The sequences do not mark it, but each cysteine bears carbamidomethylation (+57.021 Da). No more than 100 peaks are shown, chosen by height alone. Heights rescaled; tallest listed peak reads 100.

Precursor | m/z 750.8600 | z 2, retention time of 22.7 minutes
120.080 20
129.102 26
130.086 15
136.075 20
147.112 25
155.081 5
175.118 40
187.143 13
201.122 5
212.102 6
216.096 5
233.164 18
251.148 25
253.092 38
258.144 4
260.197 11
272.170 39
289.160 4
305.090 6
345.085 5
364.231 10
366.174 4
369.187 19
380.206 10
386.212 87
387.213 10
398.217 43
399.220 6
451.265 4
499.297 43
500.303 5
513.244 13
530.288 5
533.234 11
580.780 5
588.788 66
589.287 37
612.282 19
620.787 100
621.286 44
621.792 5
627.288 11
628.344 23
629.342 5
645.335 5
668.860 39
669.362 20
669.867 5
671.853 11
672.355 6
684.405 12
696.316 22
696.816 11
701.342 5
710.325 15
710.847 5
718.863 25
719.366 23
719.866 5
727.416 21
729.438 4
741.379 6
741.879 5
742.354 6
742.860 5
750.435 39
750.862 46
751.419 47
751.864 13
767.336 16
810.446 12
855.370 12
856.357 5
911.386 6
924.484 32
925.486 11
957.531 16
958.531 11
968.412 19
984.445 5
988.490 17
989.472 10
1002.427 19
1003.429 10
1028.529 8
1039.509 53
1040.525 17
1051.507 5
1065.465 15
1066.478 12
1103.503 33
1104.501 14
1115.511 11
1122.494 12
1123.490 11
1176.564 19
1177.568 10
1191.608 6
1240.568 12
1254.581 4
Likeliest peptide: FLHDNM[Oxidation]VEIPNR (confidence 99%)
Mods: oxidation on M6
Molecular formula: C65H101N19O20S
Theoretical neutral mass: 1499.7191 Da
Precursor error: -9.1 ppm
Backbone bonds with an ion: 10 of 11
Source protein: DNA ligase 3 (LIG3, P49916)
Protein positions: 616-627
Species: Homo sapiens
Precursor neutral mass: 1499.705 Da
Residues the ladder does not order: F1-L2
Matched peaks:
y(1)	175.118
y(2)	289.160
y(3)	386.212
y(4)	499.297
y(5)	628.344
y(6)	727.416
y(8)	988.490
y(9)	1103.503
y(10)	1240.568
y(10) 2+	620.787
b(3)	398.217
b(4)	513.244
b(5)	627.288
b(8)	1002.427
b(9)	1115.511
y(3)-NH3	369.187
y(7)-CH4SO	810.446
y(8)-CH4SO	924.484
y(9)-CH4SO	1039.509
y(10)-CH4SO	1176.564
y(10)-CH4SO 2+	588.788
y(10)-NH3 2+	612.282
b(3)-H2O	380.206
b(6)-CH4SO	710.325
b(7)-H2O	855.370
b(7)-NH3	856.357
a(2)	233.164
precursor-CH4SO 2+	718.863
precursor-NH3 2+	742.354
precursor 2+	750.862
PN internal	212.102
LH internal	251.148
HD internal	253.092
LHD internal	366.174
F immonium	120.080
y(3) isotope	387.213
b(3) isotope	399.220
y(4) isotope	500.303
y(10)-CH4SO 2+ isotope	589.287
y(10) 2+ isotope	621.286
y(10) 2+ 2nd isotope	621.792
y(5) isotope	629.342
precursor-CH4SO 2+ isotope	719.366
precursor-CH4SO 2+ 2nd isotope	719.866
precursor-NH3 2+ isotope	742.860
y(8)-CH4SO isotope	925.486
b(8) isotope	1003.429
y(9) isotope	1104.501
y(10)-CH4SO isotope	1177.568

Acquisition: Sample source (organism): Homo sapiens. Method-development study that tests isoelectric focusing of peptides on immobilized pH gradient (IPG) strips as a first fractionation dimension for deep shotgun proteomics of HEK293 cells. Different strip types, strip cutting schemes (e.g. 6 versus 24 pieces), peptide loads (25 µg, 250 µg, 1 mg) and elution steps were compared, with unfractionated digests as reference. Sample details: run type: fraction series; strain: HEK293; material: cells; dose: 1 mg peptide; fraction: 03. The peptides result from digestion with trypsin. Tandem mass spectra were obtained by HCD.